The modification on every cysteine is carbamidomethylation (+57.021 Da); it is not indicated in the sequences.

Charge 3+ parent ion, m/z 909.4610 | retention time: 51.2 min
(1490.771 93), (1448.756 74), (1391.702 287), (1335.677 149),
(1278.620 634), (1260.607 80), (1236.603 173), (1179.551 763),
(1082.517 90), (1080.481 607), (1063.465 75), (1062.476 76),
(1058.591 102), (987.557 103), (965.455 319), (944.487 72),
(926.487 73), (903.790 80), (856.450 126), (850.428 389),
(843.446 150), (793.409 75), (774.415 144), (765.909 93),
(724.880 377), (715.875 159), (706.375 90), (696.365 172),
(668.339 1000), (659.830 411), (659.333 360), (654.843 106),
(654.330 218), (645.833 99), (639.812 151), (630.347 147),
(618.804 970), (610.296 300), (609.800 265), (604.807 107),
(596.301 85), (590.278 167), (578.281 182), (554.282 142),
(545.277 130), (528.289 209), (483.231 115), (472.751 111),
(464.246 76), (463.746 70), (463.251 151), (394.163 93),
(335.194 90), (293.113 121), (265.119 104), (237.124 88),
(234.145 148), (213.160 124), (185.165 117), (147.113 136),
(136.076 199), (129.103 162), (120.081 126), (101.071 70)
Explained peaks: 147.113 -> y1, 234.145 -> y2, 335.194 -> y3, 463.251 -> y4, 578.281 -> y5, 706.375 -> y6, 793.409 -> y7, 850.428 -> y8, 965.455 -> y9, 483.231 -> y9^2, 1080.481 -> y10, 1179.551 -> y11, 590.278 -> y11^2, 1278.620 -> y12, 639.812 -> y12^2, 1391.702 -> y13, 1490.771 -> y14, 528.289 -> b4, 843.446 -> b7, 944.487 -> b8, 472.751 -> b8^2, 554.282 -> b9^2, 1236.603 -> b10, 618.804 -> b10^2, 1335.677 -> b11, 668.339 -> b11^2, 1448.756 -> b12, 724.880 -> b12^2, 774.415 -> b13^2, 129.103 -> y1-H2O, 1062.476 -> y10-H2O, 1063.465 -> y10-NH3, 1260.607 -> y12-H2O, 120.081 -> b2-H2O^2, 926.487 -> b8-H2O, 463.746 -> b8-H2O^2, 545.277 -> b9-H2O^2, 609.800 -> b10-H2O^2, 610.296 -> b10-NH3^2, 659.333 -> b11-H2O^2, 659.830 -> b11-NH3^2, 715.875 -> b12-H2O^2, 765.909 -> b13-NH3^2, 101.071 -> a1, 903.790 -> parent-NH3^3, 185.165 -> int(VI-CO), 213.160 -> int(VI), 237.124 -> int(TY-CO), 265.119 -> int(TY), 293.113 -> int(YE), 394.163 -> int(TYE), 136.076 -> imm(Y), 464.246 -> b8-H2O^2 isotope
First choice: QKRDPAFTYEVIVVDDGSKDQTSK, probability 0.99
Precursor mass error: +1.9 ppm
Share of listed intensity explained: 89%
Source protein: Dolichyl-phosphate beta-glucosyltransferase (ALG5, Q9Y673)
Species: Homo sapiens
Order taken from the database: Q1-D4, P5-F7

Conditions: Sample organism: Homo sapiens. Sample details: material: colon tissue; method: LC-MS/MS, Q Exactive HF. Proteins were cut into peptides with trypsin. Fragmentation | HCD.